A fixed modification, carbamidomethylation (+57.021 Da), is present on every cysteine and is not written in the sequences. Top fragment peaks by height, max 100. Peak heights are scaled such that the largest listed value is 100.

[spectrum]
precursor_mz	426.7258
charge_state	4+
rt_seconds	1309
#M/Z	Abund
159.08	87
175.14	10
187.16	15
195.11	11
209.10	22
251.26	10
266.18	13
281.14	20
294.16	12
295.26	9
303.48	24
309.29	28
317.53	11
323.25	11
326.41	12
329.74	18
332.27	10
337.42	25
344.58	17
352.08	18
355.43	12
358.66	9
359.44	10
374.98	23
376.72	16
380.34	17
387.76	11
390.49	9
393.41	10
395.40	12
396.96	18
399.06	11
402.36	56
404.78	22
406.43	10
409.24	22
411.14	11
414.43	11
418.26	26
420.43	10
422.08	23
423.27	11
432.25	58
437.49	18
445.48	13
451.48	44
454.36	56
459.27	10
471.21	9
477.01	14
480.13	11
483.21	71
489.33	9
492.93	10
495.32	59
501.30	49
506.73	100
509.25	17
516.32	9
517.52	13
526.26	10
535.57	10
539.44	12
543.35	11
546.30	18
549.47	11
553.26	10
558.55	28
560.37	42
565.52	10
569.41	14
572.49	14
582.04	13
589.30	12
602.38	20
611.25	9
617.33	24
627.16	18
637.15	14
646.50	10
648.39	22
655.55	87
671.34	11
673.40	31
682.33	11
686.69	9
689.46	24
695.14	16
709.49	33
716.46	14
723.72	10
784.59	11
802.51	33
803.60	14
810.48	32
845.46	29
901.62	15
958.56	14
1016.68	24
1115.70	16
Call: SVAHGHVDVELKGNNK (prob. 0.99)
Mods: none
Formula: C72H118N24O24
Monoisotopic mass: 1702.8751 Da
Observed mass: 1702.874 Da
Order not shown by the fragments: S1-V2, V7-D8, G13-K16
Fragment ions: a2 159.08; b2 187.16; b8++ 402.36; y4 432.25; y8++ 451.48; y13+++ 483.21; y14+++ 506.73; b10++ 516.32; y5-NH3 543.35; y10++ 558.55; y5 560.37; b6 589.30; y11++ 627.16; b12++ 637.15; y12++ 655.55; y6 673.40; y7 802.51; y7 isotope 803.60; y8 901.62; y10 1115.70

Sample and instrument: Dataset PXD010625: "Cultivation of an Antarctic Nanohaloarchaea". The sample: run type: fraction series; organism: Candidatus Nanohaloarchaeum antarcticus with Halorubrum lacusprofundi (enrichment co-culture); material: cells (whole cell protein extract); extract: SDS-PAGE gel slice, in-gel trypsin digest; fraction: gel slice 52-95 kDa. The peptides result from digestion with trypsin. Spectrometer: Orbitrap Fusion Lumos. Low-resolution MS/MS; allow 0.5 m/z on fragment masses.